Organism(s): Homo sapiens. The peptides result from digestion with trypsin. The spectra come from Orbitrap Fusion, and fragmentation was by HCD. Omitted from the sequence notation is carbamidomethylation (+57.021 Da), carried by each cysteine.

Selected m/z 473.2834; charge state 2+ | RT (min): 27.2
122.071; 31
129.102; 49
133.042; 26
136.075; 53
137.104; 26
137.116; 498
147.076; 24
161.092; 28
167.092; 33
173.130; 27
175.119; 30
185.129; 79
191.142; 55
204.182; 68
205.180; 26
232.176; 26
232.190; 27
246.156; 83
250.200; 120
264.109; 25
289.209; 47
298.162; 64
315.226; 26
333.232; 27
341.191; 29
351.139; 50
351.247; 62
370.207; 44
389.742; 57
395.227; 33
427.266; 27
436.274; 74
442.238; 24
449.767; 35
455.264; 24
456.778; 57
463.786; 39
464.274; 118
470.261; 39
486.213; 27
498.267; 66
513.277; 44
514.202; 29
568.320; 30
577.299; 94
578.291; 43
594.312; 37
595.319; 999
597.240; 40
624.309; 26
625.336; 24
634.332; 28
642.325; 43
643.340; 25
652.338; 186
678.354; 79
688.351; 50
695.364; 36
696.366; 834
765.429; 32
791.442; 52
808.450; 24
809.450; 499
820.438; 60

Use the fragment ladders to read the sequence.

The precursor, m/z 473.2834 with charge state 2+, has neutral mass 944.552 Da.

y-ion ladder, read starting at the C-terminus, from H2O plus a proton (19.018):
y1 185.129: +166.111 = R(+10.01)
y3 370.207: +185.078 = a gap, perhaps A + N, or G + Q
y4 498.267: +128.060 = Q
y5 595.319: +97.052 = P
y6 696.366: +101.047 = T
y7 809.450: +113.084 = L/I
Last y ion to whole peptide (MH+): 136.11 = K(+8.01)

Starting from a proton (1.007), the b series reads from the N-terminus:
b 250.200: +249.193 = an unresolved gap
b 351.247: +101.047 = T

Combined: K(+8.01)LTPQ[gap 185.078]R(+10.01). These steps give only the mass of each gap. L stands for leucine or isoleucine, which have the same mass.

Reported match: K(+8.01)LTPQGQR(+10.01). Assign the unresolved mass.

185.078 = GQ (calculated 185.080)
The whole peptide comes to 944.552 Da, against 944.552 measured.

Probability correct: 99%
Ion assignments:
  185.13 y1
  232.19 b2-H2O
  250.20 b2
  298.16 y5++
  351.25 b3
  370.21 y3
  464.27 prec-H2O++
  498.27 y4
  578.29 y5-NH3
  595.32 y5
  678.35 y6-H2O
  696.37 y6
  791.44 y7-H2O
  809.45 y7